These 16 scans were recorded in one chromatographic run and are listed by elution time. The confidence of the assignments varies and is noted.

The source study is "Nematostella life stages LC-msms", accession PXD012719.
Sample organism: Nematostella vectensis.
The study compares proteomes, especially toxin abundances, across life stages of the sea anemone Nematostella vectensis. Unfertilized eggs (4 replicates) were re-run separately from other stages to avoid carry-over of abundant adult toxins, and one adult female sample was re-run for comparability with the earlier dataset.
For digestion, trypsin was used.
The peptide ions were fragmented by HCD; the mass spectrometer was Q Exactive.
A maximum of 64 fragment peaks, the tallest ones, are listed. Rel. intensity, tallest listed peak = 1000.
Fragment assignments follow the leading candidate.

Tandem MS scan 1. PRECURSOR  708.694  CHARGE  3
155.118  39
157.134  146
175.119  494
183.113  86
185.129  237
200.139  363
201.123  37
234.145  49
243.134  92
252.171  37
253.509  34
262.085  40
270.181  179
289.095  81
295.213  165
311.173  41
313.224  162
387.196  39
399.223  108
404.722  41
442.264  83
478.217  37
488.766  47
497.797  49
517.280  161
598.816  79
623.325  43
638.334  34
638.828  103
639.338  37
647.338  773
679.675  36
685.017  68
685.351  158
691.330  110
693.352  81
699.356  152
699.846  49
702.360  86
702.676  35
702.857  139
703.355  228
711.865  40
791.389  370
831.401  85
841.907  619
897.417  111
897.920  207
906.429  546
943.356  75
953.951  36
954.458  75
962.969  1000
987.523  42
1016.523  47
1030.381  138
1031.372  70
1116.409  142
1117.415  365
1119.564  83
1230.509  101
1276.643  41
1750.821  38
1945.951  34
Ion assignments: no ion series assigned
Match: not identified

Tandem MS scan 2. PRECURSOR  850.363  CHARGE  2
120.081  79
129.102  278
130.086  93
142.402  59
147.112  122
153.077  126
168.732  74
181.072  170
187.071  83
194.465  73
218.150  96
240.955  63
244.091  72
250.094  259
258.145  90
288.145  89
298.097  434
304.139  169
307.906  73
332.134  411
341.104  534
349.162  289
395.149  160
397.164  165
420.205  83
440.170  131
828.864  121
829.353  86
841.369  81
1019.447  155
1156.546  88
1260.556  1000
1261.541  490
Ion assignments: no ion series assigned
Match: not identified

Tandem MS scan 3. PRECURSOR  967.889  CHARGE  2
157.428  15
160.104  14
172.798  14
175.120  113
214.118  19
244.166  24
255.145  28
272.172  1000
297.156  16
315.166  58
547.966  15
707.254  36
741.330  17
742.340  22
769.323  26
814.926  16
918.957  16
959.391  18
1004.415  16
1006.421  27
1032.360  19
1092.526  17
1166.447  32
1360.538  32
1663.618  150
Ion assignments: no ion series assigned
Match: not identified

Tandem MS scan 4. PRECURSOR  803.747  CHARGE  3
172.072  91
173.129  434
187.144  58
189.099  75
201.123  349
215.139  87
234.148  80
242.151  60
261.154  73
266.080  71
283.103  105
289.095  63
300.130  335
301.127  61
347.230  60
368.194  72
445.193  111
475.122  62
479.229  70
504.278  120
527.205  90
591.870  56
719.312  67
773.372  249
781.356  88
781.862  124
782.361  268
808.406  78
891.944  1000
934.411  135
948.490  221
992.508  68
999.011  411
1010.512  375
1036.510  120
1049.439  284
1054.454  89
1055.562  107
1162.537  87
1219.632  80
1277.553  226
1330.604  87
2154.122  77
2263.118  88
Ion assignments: 891.94 y18²⁺, 999.01 y20²⁺, 1010.51 y10, 201.12 y4-NH3²⁺, 300.13 b3, 948.49 y19²⁺, 1055.56 y21²⁺, 283.10 b3-NH3, 172.07 b2, 2263.12 b23, 215.14 internal LT, 234.15 y2, 808.41 y8-H2O, 992.51 y10-H2O, 347.23 y3, 242.15 internal QL, 187.14 internal LT-CO
Match: GNQLTLPASSSNTKPSSSFSALSK (90%)
Matched intensity: 52%; Protein: Small acidic protein-like domain-containing protein (NEMVEDRAFT_v1g238943, A7RKJ8); Stretches of unproven order: G1-N2, P7-K14, P15-A21

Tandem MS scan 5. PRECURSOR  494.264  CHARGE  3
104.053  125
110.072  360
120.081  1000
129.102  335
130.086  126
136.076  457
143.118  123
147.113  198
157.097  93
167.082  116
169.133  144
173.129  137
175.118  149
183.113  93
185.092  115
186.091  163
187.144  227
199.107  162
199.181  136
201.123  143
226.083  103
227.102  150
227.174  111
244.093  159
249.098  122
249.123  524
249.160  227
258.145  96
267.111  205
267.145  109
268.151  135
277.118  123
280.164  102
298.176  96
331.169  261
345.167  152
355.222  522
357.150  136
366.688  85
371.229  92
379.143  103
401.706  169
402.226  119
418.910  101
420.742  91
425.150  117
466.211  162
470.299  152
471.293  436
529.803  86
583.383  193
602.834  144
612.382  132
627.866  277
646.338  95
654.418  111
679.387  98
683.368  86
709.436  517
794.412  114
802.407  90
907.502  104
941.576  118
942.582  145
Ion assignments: no ion series assigned
Match: unassigned

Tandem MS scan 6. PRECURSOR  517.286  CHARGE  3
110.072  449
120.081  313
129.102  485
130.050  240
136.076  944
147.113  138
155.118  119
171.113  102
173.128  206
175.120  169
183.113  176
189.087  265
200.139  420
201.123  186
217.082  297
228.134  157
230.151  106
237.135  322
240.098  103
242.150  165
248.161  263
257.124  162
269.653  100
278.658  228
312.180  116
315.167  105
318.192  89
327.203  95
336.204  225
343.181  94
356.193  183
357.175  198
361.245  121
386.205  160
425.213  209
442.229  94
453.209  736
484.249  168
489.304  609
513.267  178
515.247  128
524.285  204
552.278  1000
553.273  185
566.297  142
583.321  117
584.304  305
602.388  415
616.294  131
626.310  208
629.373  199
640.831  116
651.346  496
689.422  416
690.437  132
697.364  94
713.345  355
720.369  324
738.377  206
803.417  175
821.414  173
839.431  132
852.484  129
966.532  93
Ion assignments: 136.08 imm. Y, 489.30 y5, 129.10 y1-H2O, 200.14 a2, 689.42 y7, 602.39 y6, 248.16 y2, 356.19 b3, 484.25 b4, 242.15 internal IGA, 228.13 b2, 566.30 b5-NH3, 147.11 y1, 852.48 y8, 361.25 y3, 583.32 b5, 230.15 y2-H2O, 697.36 b6, 966.53 y9
Match: NLQQVNYSIGALTK at M+1 (90%)
Matched intensity: 34%; Stretches of unproven order: N1-L2, G10-A11

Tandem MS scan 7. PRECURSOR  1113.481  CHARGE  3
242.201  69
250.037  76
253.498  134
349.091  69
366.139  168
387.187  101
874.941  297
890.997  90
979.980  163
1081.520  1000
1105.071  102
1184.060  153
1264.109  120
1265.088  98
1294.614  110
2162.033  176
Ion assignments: no ion series assigned
Match: unassigned

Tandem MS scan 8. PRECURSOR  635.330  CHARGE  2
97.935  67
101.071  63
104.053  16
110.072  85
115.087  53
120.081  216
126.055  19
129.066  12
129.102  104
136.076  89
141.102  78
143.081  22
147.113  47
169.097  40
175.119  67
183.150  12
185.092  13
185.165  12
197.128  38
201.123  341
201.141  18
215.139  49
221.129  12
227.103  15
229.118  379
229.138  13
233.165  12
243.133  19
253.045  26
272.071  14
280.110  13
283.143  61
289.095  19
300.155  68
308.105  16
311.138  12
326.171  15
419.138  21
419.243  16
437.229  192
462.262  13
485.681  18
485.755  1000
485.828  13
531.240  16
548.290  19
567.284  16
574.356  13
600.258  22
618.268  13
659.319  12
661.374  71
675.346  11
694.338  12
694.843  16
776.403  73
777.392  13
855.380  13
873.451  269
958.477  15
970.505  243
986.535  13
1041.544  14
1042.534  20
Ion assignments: 485.76 y8²⁺, 229.12 b2, 201.12 a2, 873.45 y7, 970.51 y8, 437.23 y7²⁺, 141.10 internal AP-CO, 776.40 y6, 661.37 y5, 300.16 b3, 175.12 y1, 215.14 internal LE-CO, 169.10 internal AP, 548.29 y4, 243.13 internal LE, 104.05 imm. M, 419.24 y3, 326.17 internal PDL, 1041.54 y9
Match: DLAPPDLEMLR (99%)
Matched intensity: 69%; Protein: Ku70/Ku80 N-terminal alpha/beta domain-containing protein (NEMVEDRAFT_v1g212595, A7SI23); Stretches of unproven order: D1-L2, M9-L10

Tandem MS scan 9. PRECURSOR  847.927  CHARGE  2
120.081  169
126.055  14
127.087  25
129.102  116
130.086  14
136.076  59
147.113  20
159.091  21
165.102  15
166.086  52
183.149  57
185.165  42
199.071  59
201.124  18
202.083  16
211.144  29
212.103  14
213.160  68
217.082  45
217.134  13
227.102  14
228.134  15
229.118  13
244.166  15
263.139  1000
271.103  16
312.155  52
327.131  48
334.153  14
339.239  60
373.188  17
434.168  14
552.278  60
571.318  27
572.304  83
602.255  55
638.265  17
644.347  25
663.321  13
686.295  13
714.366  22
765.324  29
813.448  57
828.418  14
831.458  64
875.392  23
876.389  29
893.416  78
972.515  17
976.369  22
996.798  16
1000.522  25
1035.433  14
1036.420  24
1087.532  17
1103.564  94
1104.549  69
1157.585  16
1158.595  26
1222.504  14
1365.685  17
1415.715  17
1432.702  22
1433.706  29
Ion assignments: 263.14 y2, 120.08 imm. F, 831.46 b7, 339.24 internal PIK, 136.08 imm. Y, 199.07 b2-H2O, 183.15 internal LP-CO, 813.45 b7-H2O, 602.26 internal PNDFQ, 312.16 b3-H2O, 166.09 y1, 327.13 internal PND, 217.08 b2, 1433.71 b12+i, 211.14 internal LP, 1432.70 b12, 201.12 internal SL, 1365.69 y11, 373.19 y3-H2O, 1157.59 b10, 212.10 internal PN
Match: ESLPIKYPNDFQPF (90%)
Matched intensity: 61%; Protein: Uncharacterized protein (NEMVEDRAFT_v1g210949, A7SEB8); Stretches of unproven order: E1-S2, P4-Y7, P8-D10, F11-Q12

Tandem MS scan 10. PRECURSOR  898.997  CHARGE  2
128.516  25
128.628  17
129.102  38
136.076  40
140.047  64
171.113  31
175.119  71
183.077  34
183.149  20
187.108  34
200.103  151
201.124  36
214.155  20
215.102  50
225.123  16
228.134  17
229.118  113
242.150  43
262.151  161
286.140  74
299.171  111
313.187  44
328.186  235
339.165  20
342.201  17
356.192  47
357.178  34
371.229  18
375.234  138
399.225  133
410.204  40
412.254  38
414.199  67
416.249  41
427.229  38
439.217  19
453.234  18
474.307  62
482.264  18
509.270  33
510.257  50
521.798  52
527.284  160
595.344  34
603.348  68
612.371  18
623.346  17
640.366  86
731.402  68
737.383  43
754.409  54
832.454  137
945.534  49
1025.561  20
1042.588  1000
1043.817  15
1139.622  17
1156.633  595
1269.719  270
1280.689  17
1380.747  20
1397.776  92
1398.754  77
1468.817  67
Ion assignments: no ion series assigned
Match: none found

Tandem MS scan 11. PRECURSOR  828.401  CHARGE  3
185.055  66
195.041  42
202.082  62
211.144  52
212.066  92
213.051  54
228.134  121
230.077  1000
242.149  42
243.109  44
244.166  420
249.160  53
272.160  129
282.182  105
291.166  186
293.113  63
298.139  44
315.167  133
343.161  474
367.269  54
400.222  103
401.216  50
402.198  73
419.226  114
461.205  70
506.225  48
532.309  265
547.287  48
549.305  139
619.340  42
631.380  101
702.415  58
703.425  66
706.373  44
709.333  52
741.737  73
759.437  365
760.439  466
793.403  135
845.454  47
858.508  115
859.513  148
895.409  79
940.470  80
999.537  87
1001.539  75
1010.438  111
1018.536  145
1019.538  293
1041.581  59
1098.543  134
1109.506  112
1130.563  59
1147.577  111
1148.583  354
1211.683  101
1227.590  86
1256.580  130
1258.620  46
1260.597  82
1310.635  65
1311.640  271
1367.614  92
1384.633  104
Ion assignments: no ion series assigned
Match: no peptide assigned

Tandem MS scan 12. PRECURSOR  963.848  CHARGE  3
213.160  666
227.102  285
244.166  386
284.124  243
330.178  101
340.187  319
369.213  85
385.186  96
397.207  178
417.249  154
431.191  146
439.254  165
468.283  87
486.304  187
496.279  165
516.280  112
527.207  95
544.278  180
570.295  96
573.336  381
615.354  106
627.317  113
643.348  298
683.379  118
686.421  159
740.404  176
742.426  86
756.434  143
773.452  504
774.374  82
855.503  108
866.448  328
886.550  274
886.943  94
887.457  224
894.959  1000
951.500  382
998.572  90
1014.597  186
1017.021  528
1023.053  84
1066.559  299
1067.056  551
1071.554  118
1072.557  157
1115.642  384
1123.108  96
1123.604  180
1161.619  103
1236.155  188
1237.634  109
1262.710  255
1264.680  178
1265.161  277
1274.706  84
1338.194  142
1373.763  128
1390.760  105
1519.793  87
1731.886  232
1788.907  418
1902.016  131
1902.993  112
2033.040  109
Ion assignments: no ion series assigned
Match: no confident match

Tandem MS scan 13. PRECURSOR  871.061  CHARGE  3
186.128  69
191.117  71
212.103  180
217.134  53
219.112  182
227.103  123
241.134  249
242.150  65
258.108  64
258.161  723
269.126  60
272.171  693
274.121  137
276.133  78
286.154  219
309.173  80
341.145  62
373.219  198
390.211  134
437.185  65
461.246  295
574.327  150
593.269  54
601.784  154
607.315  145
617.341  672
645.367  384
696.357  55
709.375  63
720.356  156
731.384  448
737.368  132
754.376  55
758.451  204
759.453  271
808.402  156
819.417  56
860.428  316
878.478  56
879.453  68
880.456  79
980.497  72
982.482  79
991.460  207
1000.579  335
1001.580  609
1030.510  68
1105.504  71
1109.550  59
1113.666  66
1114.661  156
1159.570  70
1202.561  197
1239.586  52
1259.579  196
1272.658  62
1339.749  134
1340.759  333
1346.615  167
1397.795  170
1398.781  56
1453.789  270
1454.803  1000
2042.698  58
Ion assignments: no ion series assigned
Match: no peptide assigned
Several fragments fit a peptide of similar m/z: WVGGPEIELIAIATGGR (2+, m/z 869.98): 286.15 b2, 390.21 y4, 461.25 y5, 574.33 y6, 645.37 y7, 758.45 y8, 1000.58 y10, 1113.67 y11, 1339.75 y13

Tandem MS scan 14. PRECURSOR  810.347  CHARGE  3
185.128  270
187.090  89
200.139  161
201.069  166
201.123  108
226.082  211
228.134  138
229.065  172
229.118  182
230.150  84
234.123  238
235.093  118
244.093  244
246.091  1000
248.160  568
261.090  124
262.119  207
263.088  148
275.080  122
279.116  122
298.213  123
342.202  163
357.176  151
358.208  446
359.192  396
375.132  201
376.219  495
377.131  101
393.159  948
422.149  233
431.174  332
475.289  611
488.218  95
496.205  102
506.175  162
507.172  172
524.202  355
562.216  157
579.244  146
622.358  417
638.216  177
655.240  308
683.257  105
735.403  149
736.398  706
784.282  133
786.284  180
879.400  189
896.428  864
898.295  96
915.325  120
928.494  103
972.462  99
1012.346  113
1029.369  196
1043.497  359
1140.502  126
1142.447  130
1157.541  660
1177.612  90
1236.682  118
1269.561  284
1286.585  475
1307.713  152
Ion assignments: no ion series assigned
Match: unidentified

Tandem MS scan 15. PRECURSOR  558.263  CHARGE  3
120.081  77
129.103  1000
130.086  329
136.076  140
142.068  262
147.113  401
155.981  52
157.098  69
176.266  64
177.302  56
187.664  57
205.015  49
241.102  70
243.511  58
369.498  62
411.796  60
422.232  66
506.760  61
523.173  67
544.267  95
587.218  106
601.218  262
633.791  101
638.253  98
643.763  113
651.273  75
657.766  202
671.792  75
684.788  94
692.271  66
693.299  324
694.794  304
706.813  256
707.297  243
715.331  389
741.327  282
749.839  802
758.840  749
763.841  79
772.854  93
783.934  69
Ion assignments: no ion series assigned
Match: not identified

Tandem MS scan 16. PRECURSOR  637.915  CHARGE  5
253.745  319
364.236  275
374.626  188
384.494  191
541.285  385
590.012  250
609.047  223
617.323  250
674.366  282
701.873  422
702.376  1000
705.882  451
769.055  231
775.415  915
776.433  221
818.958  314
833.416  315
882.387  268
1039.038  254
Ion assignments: 775.42 y12²⁺, 701.87 y11²⁺, 364.24 b3, 882.39 b7
Match: HIIC(+57.02)DNEPMAGALVDFGLYFFHNLHVR (60%); alternatively none of these (40%)